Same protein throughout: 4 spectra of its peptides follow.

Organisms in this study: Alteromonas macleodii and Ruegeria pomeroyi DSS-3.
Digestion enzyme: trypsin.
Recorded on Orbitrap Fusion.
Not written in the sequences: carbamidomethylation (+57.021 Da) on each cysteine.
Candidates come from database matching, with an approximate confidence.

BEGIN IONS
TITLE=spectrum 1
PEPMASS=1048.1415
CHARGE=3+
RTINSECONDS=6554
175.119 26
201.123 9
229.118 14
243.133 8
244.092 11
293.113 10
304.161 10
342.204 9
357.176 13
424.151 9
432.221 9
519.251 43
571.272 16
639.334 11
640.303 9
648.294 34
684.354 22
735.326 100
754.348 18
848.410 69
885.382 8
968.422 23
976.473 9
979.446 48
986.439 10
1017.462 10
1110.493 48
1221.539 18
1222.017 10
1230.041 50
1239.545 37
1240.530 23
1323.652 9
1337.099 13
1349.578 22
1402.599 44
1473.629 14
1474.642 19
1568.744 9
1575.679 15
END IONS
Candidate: LDLENVPQREENMTAYEMMLSESQER (0.99)
Annotated peaks:
175.119 → y1
304.161 → y2
432.221 → y3
519.251 → y4
648.294 → y5
735.326 → y6
848.410 → y7
979.446 → y8
1110.493 → y9
1239.545 → y10
1402.599 → y11
1473.629 → y12
1230.041 → y20(2+)
229.118 → b2
342.204 → b3
684.354 → b6
1323.652 → b11
1568.744 → b13
201.123 → a2
243.133 → internal LE
244.092 → internal EN
293.113 → internal YE
357.176 → internal LEN
424.151 → internal YEM
640.303 → internal PQREE
754.348 → internal PQREEN
1474.642 → y12 isotope

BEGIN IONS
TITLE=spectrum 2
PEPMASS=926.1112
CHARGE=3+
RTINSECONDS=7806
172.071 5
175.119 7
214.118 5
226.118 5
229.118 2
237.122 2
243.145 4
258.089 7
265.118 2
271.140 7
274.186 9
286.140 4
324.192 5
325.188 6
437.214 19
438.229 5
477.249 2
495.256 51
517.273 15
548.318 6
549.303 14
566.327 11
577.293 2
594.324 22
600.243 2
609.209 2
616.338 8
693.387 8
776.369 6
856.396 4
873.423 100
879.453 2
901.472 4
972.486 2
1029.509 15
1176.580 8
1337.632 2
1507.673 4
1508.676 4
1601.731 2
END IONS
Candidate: (pyro)-QLVNGVVEGIGGYGNCFGVPCVGGEVR (0.99)
Annotated peaks:
175.119 → y1
274.186 → y2
517.273 → y5
616.338 → y6
776.369 → y7
873.423 → y8
437.214 → y8(2+)
972.486 → y9
1029.509 → y10
1176.580 → y11
1507.673 → y14
324.192 → b3
438.229 → b4
495.256 → b5
594.324 → b6
693.387 → b7
879.453 → b9
856.396 → y8-17
477.249 → b5-18
577.293 → b6-17
566.327 → a6
172.071 → internal NG
214.118 → internal VN
229.118 → internal VE
258.089 → internal PC
271.140 → internal VNG
286.140 → internal VEG
600.243 → internal PCVGGE
1508.676 → y14 isotope

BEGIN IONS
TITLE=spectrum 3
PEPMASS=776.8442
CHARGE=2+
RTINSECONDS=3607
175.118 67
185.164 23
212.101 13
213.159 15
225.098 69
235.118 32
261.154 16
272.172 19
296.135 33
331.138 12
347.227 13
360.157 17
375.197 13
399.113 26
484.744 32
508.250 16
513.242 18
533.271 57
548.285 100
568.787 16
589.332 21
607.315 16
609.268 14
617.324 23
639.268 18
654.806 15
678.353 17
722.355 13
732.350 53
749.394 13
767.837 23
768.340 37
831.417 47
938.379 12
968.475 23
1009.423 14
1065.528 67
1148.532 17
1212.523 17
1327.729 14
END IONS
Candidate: EDGDAPHVDLEAER (0.99)
Annotated peaks:
175.118 → y1
375.197 → y3
617.324 → y5
732.350 → y6
831.417 → y7
968.475 → y8
484.744 → y8(2+)
1065.528 → y9
533.271 → y9(2+)
568.787 → y10(2+)
654.806 → y12(2+)
399.113 → b4-18
767.837 → precursor-18(2+)
235.118 → internal PH
768.340 → precursor-18(2+) isotope
Probable co-eluting peptide: SHAQNALIQSQLGGK, 2+, precursor 776.42. Ions: b2 225.098, y3 261.154, b3 296.135, y6 589.332, b6 609.268, b7 722.355, y13 1327.729

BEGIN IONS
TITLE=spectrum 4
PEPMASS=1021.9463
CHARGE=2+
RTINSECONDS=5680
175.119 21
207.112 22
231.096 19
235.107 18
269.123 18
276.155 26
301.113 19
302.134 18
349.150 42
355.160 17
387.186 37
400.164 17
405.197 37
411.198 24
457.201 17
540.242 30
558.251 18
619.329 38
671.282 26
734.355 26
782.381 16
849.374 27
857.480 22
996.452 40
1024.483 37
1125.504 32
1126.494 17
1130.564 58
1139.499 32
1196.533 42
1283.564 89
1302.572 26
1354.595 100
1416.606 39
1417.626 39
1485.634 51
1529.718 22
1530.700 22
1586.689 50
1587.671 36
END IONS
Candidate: DGVGGATMASAEFDDTIEEK (0.99)
Annotated peaks:
276.155 → y2
405.197 → y3
619.329 → y5
734.355 → y6
849.374 → y7
996.452 → y8
1125.504 → y9
1196.533 → y10
1283.564 → y11
1354.595 → y12
1485.634 → y13
1586.689 → y14
457.201 → b6
558.251 → b7
387.186 → y3-18
540.242 → b7-18
671.282 → b8-18
Probable co-eluting peptide: SFNYLNYDGGQFSTSQGR, 2+, precursor 1020.96. Ions: y1 175.119, b2 235.107, b3 349.150, y7 782.381, y10 1024.483, y11 1139.499, y12 1302.572, y13 1416.606

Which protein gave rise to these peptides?
Phosphoribosylformylglycinamidine synthase subunit PurL (purL, Q5LS98, Ruegeria pomeroyi).

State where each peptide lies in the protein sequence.
QLVNGVVEGIGGYGNCFGVPCVGGEVR (142-168), DGVGGATMASAEFDDTIEEK (214-233), LDLENVPQREENMTAYEMMLSESQER (289-314), EDGDAPHVDLEAER (590-603).

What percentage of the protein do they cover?
Of the 719 residues in the protein, the peptides cover 87, or 12%.